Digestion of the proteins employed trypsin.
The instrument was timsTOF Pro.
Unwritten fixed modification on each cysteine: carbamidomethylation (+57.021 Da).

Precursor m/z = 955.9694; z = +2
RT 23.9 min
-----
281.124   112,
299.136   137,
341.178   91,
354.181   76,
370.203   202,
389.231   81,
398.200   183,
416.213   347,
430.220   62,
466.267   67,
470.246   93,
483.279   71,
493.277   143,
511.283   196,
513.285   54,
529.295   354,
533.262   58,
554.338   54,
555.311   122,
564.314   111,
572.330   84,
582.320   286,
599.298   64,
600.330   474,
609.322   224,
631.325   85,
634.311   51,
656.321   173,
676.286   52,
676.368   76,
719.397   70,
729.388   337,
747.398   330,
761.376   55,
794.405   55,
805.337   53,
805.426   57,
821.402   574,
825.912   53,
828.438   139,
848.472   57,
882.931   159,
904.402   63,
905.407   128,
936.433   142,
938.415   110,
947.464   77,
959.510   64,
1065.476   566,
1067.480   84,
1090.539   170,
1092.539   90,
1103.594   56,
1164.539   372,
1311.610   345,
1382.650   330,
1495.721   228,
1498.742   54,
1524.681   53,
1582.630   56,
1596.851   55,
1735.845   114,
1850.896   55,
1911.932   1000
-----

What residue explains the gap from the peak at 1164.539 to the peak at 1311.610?
The gap is 147.071, which matches phenylalanine (F), residue mass 147.068.

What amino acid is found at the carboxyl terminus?
Glutamate (E)

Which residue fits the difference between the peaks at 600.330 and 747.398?
Observed 147.068, residue mass 147.068, matched to phenylalanine (F).

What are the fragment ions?
y5	609.322
y7	821.402
y8	936.433
y9	1065.476
y10	1164.539
y11	1311.610
y11 2+	656.321
y12	1382.650
y13	1495.721
b5	416.213
b6	529.295
b7	600.330
b8	747.398
b11	1090.539
b16 2+	825.912
b4-H2O	299.136
b5-H2O	398.200
b6-H2O	511.283
b7-H2O	582.320
b8-H2O	729.388
parent-NH3 2+	947.464

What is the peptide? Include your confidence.
GGTTVIAFVEDPDGYKIE
How sure: secure, 99%

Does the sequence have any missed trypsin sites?
The count is 1, after K16.

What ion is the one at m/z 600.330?
The ion observed at m/z 600.330 is b7. It represents the first 7 residues (GGTTVIA), charge 1+.